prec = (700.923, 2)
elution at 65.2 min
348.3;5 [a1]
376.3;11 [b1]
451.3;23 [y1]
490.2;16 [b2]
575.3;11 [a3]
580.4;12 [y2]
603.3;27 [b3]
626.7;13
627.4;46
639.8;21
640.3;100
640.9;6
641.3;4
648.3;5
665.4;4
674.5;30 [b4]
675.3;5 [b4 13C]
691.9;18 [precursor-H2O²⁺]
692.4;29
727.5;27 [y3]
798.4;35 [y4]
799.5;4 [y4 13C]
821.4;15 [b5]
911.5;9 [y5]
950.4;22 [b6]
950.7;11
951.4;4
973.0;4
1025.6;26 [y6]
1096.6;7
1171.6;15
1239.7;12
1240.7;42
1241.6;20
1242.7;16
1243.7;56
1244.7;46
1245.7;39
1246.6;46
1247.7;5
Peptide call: (+304.21)-ANIAFEK(+304.21), secure
Calculated monoisotopic mass: 1399.8320 Da; Explained intensity: 35%; Cleavages seen: 6 of 6; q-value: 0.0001

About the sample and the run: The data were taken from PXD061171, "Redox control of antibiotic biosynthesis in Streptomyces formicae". Sample source (organism): Streptomyces formicae. Sample conditions: material: whole-cell biomass; medium: SFM agar; time: 5 days growth. Proteins were digested with trypsin. Fragmentation was carried out by CID, with Orbitrap Eclipse as the instrument. Fragment m/z values are accurate only to about 0.5.